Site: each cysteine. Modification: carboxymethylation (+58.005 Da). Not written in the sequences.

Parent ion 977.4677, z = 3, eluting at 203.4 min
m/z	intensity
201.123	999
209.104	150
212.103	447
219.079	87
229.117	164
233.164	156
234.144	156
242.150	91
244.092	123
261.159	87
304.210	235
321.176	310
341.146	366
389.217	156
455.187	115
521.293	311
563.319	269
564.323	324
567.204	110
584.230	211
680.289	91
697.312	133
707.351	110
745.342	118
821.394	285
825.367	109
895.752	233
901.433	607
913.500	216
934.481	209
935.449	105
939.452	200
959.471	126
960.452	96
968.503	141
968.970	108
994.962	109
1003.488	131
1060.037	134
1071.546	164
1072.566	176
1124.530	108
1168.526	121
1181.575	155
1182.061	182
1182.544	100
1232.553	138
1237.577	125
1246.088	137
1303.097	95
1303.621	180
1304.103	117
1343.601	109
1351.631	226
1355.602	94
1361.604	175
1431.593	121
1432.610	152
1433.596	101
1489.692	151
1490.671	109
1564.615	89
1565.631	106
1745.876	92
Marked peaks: a2 201.123, int. PN 212.103, b2 229.117, y2 234.144, int. LQ 242.150, int. NE 244.092, y3 321.176, int. PNE 341.146, int. LQF 389.217, int. PNEN 455.187, y5 521.293, int. PNENE 584.230, int. PNENEL 697.312, y7 707.351, y13 2+ 745.342, y8 821.394, y9 934.481, y16 2+ 939.452, y17-NH3 2+ 994.962, y17 2+ 1003.488, y18 2+ 1060.037, y10 1071.546, y19 2+ 1124.530, y20 2+ 1181.575, b10-H2O 1182.544, y11 1232.553, y21-NH3 2+ 1237.577, y21 2+ 1246.088, y22 2+ 1303.097, y12-H2O 1343.601, y23 2+ 1351.631, y12 1361.604, y13 1489.692
Peptide candidates:
#1 DIPNENELQFQIKECHLNADTVSSK (99%)
PTMs: only the fixed ones | Elemental formula: C124H196N34O46S | Theoretical neutral mass: 2929.3764 Da | Intensity explained: 57% | Backbone bonds with an ion: 18 of 24 | Neutral mass: 2929.381 Da

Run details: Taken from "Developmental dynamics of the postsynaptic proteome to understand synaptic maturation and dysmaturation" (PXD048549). Species listed for the study: Callithrix jacchus and Mus musculus. Recorded for this sample: health: normal; time: adult; extract: postsynaptic density fraction. The digesting enzyme was trypsin. MS/MS on Q Exactive HF-X, fragmentation by HCD.